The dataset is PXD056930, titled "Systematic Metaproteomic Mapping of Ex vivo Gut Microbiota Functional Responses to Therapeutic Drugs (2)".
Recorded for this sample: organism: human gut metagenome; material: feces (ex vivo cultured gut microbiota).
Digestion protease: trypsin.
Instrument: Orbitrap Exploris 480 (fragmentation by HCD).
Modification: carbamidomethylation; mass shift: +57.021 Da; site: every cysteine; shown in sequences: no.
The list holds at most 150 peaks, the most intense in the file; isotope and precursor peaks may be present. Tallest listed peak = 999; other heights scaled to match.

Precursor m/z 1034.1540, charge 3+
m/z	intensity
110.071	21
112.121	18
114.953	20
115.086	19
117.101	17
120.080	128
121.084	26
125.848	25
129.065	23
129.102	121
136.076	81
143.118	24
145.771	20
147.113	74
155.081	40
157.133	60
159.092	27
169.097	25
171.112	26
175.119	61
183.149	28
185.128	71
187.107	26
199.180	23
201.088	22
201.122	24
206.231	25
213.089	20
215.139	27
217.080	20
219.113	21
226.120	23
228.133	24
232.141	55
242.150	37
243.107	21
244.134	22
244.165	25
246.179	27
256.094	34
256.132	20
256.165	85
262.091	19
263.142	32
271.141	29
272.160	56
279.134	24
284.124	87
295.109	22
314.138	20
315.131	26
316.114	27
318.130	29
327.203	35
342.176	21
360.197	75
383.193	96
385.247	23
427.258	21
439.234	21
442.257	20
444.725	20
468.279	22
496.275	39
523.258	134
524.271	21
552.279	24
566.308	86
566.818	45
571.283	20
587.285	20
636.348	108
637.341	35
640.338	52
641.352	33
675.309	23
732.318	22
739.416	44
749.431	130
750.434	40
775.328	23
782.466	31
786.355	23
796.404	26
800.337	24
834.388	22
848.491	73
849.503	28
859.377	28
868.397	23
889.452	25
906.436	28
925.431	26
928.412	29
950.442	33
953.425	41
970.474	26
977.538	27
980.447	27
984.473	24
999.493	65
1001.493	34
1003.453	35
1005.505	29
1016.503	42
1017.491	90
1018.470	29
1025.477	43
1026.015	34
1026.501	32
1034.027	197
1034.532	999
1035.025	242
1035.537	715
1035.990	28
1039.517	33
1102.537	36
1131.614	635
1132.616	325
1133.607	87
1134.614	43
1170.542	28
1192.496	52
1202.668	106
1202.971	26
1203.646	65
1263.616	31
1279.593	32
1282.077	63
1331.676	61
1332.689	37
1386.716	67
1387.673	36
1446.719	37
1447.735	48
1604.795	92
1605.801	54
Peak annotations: 120.080 -> immonium F | 121.084 -> immonium F isotope | 129.065 -> AG internal | 136.076 -> immonium Y | 143.118 -> AV-CO internal | 155.081 -> PG internal | 157.133 -> a2 | 169.097 -> AP internal | 171.112 -> AV internal | 175.119 -> y1 | 185.128 -> b2 | 201.088 -> EA internal | 217.080 -> TD internal | 219.113 -> FA internal | 226.120 -> APG internal | 232.141 -> y2 | 243.107 -> GAN internal | 256.165 -> b3 | 271.141 -> AAGA internal | 284.124 -> PGE internal | 295.109 -> M[+15.9949]F internal | 316.114 -> DEA internal | 327.203 -> b4 | 360.197 -> y3 | 383.193 -> PGEV internal | 496.275 -> PGEVI internal | 523.258 -> y4 | 552.279 -> b7-NH3 | 566.308 -> y10++ | 636.348 -> y5 | 640.338 -> b8 | 739.416 -> b9 | 749.431 -> y6 | 750.434 -> y6 isotope | 848.491 -> y7 | 977.538 -> y8 | 999.493 -> b11-H2O | 1017.491 -> b11 | 1131.614 -> y10 | 1132.616 -> y10 isotope | 1202.668 -> y11 | 1331.676 -> y12 | 1332.689 -> y12 isotope | 1446.719 -> y13 | 1604.795 -> y15 | 1605.801 -> y15 isotope
Call: AIAAGANAVMM[+15.9949]GGM[+15.9949]FAGTDEAPGEVILYQGR
How sure: low, 45%
Other candidates: AIAAGANAVM[+15.9949]MGGM[+15.9949]FAGTDEAPGEVILYQGR [low, 40%]; AIAAGANAVM[+15.9949]M[+15.9949]GGMFAGTDEAPGEVILYQGR [very low, 10%]